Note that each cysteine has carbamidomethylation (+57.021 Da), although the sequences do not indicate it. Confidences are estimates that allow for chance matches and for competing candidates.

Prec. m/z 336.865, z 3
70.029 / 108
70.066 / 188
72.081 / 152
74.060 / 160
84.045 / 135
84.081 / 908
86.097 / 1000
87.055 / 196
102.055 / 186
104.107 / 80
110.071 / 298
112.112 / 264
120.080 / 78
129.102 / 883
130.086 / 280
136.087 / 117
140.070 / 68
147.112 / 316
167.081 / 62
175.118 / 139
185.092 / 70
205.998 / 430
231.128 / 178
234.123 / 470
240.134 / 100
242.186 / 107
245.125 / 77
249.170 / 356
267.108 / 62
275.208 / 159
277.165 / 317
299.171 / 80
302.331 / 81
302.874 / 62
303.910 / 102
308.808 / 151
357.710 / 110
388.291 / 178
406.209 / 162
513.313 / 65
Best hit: [Delta:H(2)C(2)]-IHETNLKK (prob. 0.85)
Modified residues: an acetaldehyde adduct on the N-terminus
Calculated mass: 1007.5764 Da
Protein: Aconitate hydratase, mitochondrial (Aco2, Q99KI0)
Protein's organism: Mus musculus
Precursor neutral mass: 1007.573 Da
Fragment ions: y(1) +K = 147.11; y(1)(2+) = 74.06; y(2) +K = 275.21; y(3) +L = 388.29; b(2) +[Delta:H(2)C(2)]-IH = 277.17; b(3) +E = 406.21; y(1)-H2O = 129.10; y(1)-NH3 = 130.09; y(6)-H2O(2+) = 357.71; b(4)-H2O(2+) = 245.13; a(1) = 112.11; a(2) = 249.17; internal-LK = 242.19; internal-HE = 267.11; Imm-E-H2O = 84.05; Imm-K-NH3 = 84.08; Imm-L/I = 86.10; Imm-N = 87.06; Imm-E = 102.06; Imm-H = 110.07

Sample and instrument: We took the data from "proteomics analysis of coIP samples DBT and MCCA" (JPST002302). This one is from Mus musculus. Cleavage enzyme: trypsin. Note that the data were acquired on Q Exactive with HCD fragmentation.